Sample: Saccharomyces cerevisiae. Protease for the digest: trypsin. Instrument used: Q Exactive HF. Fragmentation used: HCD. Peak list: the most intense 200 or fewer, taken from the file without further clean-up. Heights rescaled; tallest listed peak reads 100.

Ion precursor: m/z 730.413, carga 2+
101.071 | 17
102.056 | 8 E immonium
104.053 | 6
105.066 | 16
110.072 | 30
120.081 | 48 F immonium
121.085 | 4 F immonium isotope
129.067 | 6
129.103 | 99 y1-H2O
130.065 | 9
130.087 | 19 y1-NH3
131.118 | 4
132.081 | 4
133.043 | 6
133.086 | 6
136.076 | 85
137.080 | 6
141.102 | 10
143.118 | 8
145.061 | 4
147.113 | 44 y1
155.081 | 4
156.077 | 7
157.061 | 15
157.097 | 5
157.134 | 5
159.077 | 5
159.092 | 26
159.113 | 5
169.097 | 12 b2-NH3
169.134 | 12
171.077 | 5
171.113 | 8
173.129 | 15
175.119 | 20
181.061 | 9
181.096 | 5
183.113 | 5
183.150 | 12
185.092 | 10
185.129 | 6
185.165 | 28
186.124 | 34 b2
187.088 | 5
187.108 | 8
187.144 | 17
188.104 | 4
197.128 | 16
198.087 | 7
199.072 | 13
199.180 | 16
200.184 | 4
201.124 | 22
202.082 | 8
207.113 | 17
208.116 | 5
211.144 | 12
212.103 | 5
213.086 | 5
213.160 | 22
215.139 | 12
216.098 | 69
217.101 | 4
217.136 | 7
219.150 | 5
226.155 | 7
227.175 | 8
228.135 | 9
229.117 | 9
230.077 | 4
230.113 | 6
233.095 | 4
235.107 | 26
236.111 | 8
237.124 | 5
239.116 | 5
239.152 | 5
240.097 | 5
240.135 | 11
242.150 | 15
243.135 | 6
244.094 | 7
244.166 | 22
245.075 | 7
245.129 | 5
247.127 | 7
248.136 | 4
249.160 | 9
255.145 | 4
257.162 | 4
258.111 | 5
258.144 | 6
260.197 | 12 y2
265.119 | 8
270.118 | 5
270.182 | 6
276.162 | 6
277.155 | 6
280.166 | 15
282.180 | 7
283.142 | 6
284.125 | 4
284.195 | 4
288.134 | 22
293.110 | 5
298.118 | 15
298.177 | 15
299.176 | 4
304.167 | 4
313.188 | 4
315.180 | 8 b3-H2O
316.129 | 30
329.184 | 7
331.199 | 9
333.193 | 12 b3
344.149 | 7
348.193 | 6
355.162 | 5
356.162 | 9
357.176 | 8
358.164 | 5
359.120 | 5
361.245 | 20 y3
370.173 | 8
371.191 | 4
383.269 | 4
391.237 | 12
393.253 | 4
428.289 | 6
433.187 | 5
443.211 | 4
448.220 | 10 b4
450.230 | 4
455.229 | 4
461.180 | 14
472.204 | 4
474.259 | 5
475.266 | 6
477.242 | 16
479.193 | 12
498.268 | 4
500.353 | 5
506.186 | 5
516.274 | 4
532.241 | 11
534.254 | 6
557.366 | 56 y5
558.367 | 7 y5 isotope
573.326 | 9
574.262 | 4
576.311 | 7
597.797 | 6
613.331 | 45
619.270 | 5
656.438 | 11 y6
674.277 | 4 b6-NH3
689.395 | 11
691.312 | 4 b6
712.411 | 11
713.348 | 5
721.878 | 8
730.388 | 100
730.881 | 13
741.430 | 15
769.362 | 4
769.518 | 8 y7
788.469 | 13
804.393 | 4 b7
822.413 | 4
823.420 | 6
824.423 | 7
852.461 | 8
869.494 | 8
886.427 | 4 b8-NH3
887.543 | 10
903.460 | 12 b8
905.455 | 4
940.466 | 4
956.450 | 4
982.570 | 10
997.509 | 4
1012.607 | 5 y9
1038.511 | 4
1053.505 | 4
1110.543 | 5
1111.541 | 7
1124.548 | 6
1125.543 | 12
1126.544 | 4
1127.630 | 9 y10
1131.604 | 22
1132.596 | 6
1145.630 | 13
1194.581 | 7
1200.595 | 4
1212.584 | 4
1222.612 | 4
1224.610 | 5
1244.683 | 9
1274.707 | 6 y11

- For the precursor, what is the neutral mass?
  Computed: 1458.811 Da. Method: (m/z − 1.00728) × 2.

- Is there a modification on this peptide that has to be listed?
  Modifications to report: none.

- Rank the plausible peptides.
  GKFDNEIVPVTIK, probability 99%